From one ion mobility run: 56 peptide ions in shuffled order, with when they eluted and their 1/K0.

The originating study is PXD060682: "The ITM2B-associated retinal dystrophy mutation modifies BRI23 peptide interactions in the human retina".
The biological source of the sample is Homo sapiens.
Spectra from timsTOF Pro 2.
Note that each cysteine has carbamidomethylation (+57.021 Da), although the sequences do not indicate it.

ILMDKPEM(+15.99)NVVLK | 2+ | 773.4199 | 28.5 min | 1.106
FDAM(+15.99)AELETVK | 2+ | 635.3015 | 33.3 min | 0.932
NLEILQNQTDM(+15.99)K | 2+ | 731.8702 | 21.7 min | 1.014
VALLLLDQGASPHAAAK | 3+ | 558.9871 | 31.2 min | 0.882
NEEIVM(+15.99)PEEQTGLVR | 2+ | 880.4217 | 28.1 min | 1.091
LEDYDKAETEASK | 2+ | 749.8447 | 9.4 min | 1.011
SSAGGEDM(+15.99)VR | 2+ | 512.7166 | 5.0 min | 0.805
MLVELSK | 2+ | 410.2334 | 20.1 min | 0.766
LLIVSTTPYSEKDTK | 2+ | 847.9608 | 23.0 min | 1.155
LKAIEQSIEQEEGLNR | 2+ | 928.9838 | 22.8 min | 1.149
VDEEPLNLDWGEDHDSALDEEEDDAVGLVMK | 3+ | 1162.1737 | 40.4 min | 1.141
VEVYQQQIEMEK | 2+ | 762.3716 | 20.6 min | 1.034
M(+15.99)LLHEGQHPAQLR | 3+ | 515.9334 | 10.6 min | 0.801
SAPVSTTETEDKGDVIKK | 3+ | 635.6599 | 9.7 min | 0.893
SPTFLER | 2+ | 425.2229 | 17.5 min | 0.788
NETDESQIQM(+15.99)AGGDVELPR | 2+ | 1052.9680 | 28.3 min | 1.167
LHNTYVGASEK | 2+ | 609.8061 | 7.7 min | 0.905
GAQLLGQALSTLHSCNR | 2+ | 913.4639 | 25.4 min | 1.128
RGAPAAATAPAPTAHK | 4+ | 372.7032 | 6.7 min | 0.752
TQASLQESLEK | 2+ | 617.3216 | 15.3 min | 0.925
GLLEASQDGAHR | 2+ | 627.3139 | 11.7 min | 0.956
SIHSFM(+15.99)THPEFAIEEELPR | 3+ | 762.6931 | 34.4 min | 1.010
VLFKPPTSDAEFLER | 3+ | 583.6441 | 32.3 min | 0.891
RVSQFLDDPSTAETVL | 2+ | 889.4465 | 33.3 min | 1.116
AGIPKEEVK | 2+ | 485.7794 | 8.3 min | 0.850
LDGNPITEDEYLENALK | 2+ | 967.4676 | 36.3 min | 1.169
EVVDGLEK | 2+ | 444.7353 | 12.1 min | 0.806
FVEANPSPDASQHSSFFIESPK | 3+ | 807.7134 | 28.3 min | 0.978
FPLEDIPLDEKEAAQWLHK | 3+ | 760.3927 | 39.6 min | 0.991
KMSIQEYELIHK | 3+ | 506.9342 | 21.2 min | 0.798
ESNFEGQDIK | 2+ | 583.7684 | 12.0 min | 0.893
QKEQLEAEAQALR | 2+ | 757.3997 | 17.2 min | 1.014
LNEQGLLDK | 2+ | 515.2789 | 17.6 min | 0.854
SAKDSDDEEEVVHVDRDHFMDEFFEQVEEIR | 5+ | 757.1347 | 41.3 min | 0.967
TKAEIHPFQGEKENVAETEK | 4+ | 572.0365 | 11.6 min | 0.871
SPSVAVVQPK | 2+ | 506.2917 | 13.3 min | 0.856
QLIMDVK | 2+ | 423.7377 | 20.2 min | 0.778
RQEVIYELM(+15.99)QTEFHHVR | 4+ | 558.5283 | 35.0 min | 0.808
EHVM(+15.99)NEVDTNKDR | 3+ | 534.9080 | 5.4 min | 0.779
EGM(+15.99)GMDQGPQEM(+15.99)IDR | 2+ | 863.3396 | 23.8 min | 1.055
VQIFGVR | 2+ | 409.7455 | 24.0 min | 0.762
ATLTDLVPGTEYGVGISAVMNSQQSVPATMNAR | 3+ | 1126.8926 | 41.4 min | 1.185
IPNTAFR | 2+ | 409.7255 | 14.2 min | 0.757
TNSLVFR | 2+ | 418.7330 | 18.2 min | 0.758
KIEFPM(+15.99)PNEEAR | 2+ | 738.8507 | 24.7 min | 1.011
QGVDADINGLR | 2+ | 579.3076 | 19.3 min | 0.910
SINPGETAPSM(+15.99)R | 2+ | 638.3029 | 14.0 min | 0.925
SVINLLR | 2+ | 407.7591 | 29.4 min | 0.756
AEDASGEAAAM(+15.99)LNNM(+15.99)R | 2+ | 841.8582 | 30.9 min | 1.049
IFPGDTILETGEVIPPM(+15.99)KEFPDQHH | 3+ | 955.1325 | 38.7 min | 1.089
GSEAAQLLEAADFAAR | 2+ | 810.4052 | 38.1 min | 1.059
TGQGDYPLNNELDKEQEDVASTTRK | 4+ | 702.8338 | 22.2 min | 0.979
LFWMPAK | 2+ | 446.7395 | 33.3 min | 0.767
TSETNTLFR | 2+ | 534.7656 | 17.6 min | 0.858
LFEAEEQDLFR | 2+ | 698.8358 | 33.4 min | 1.016
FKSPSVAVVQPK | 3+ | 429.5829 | 17.0 min | 0.809